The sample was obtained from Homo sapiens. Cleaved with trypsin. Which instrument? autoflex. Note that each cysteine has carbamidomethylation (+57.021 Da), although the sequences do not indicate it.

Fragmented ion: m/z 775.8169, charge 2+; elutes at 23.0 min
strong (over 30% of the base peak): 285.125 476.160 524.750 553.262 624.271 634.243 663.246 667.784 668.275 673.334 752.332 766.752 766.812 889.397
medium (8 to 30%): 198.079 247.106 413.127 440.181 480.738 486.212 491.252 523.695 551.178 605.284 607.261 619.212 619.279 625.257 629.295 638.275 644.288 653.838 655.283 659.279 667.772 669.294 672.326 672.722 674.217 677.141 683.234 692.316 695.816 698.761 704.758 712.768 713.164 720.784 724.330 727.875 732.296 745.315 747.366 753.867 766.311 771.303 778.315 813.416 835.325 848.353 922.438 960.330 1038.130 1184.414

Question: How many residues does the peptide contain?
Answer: It has 13 residues.

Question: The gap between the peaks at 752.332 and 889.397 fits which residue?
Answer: Difference 137.065, in line with histidine (H) (residue mass 137.059).

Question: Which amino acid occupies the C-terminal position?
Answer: Lysine, symbol K.

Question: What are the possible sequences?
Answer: SESGDWHCTASWK (confident)

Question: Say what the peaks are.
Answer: 667.784 = y11^2, 752.332 = y6, 766.812 = prec-18^2, 476.160 = b5, 889.397 = y7, 624.271 = y10^2, 732.296 = y12^2, 491.252 = y4, 659.279 = y11-17^2

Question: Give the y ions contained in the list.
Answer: y4, y6, y7, y10, y11 and y12.

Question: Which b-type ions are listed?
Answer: b5.